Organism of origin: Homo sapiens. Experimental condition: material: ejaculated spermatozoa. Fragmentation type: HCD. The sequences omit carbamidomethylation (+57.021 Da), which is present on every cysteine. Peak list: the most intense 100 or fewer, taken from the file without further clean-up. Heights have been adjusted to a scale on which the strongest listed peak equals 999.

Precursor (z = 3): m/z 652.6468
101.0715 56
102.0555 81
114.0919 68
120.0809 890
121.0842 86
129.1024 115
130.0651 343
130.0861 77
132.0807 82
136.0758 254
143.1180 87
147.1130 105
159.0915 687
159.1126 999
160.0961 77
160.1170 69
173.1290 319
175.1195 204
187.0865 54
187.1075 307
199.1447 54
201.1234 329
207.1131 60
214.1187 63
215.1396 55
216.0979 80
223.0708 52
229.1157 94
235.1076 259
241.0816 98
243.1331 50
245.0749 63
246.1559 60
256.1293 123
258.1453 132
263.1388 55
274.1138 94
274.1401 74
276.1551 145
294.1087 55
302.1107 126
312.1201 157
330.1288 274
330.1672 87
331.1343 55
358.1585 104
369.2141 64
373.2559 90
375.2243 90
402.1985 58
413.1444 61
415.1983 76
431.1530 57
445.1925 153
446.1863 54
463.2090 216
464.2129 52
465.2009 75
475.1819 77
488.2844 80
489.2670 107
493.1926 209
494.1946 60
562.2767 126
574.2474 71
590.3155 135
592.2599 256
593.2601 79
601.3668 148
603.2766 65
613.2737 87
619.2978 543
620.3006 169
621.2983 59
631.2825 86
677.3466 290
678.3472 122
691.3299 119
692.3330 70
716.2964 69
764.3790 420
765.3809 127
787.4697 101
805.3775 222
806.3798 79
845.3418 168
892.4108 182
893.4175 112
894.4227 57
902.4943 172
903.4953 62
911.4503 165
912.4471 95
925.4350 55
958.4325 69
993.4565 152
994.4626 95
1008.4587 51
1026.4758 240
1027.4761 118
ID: SVSLEDWLDFSSTNVEK, secure, 99%
Modifications: none; Precursor mass error: +1.3 ppm; Bonds covered: 11 of 16; Taxon: Homo sapiens; Precursor neutral mass: 1954.919 Da; Stretches of unproven order: S1-V2, L4-L8
What each peak is:
102.06 immonium E
120.08 immonium F
121.08 immonium F isotope
129.10 y1-H2O+
130.09 y1-NH3+
147.11 y1+
159.09 immonium W
159.11 a2+
160.10 immonium W isotope
160.12 a2+ isotope
187.11 b2+
256.13 b3-H2O+
258.15 y2-H2O+
274.14 b3+
276.16 y2+
330.17 int SLE
358.16 int LED
369.21 b4-H2O+
375.22 y3+
402.20 int STNV
413.14 int EDW-H2O
415.20 int DWL
431.15 int EDW
445.19 int SLED
489.27 y4+
590.32 y5+
677.35 y6+
678.35 y6+ isotope
764.38 y7+
765.38 y7+ isotope
911.45 y8+
912.45 y8+ isotope
1008.46 y9-H2O+
1026.48 y9+
1027.48 y9+ isotope